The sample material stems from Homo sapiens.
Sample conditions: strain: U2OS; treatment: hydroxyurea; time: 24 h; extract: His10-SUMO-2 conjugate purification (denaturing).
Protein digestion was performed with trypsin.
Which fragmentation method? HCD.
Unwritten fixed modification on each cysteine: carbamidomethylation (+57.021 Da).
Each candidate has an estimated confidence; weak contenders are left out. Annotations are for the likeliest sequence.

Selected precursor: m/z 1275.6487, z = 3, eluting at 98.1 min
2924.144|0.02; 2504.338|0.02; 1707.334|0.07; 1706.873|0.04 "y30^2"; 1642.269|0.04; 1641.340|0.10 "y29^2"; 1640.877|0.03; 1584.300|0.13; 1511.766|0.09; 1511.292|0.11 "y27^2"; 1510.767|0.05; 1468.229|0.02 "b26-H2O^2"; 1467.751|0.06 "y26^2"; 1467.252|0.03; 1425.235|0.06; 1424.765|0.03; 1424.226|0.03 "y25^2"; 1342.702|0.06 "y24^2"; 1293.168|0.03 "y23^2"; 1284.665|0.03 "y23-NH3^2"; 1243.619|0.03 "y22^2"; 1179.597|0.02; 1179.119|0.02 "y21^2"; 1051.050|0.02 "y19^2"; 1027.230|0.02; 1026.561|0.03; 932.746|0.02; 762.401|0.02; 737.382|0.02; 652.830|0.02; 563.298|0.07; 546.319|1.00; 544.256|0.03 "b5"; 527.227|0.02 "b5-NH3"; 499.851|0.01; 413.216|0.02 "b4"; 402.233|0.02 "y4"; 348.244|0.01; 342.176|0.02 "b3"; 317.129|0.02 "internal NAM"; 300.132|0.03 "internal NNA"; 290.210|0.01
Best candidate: INNAMIFSSYVVEQQEGLNTESQTLREILN[Deamidated]SAPK (speculative); INNAMIFSSYVVEQQEGLN[Deamidated]TESQTLREILNSAPK (speculative); INNAMIFSSYVVEQQEGLNTESQ[Deamidated]TLREILNSAPK (speculative)
From protein: Zinc finger protein 462 (ZNF462, Q96JM2); Position in protein: 953-986; Protein's organism: Homo sapiens; Observed mass: 3823.924 Da